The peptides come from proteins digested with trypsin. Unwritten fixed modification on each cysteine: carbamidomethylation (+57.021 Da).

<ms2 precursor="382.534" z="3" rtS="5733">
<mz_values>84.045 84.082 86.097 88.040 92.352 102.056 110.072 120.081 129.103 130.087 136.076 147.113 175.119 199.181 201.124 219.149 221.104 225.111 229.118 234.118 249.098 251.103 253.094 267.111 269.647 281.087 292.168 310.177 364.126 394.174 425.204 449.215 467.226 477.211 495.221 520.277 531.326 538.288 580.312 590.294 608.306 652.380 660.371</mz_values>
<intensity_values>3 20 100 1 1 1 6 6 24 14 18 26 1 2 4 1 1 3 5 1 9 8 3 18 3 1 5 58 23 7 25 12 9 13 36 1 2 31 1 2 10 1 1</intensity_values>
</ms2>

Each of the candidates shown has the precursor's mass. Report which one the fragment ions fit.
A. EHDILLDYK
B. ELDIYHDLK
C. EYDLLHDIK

Answer: A, EHDILLDYK.

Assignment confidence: 99%
What each peak is: 84.045 immonium E-18; 84.082 immonium K-17; 86.097 immonium L/I; 88.040 immonium D; 102.056 a1; 110.072 immonium H; 129.103 y1-18; 130.087 y1-17; 136.076 immonium Y; 147.113 y1; 201.124 internal DI-28; 229.118 internal DI; 249.098 b2-18; 253.094 internal HD; 267.111 b2; 269.647 y4^2; 292.168 y2-18; 310.177 y2; 364.126 b3-18; 425.204 y3; 467.226 a4; 477.211 b4-18; 495.221 b4; 520.277 y4-18; 538.288 y4; 580.312 a5; 590.294 b5-18; 608.306 b5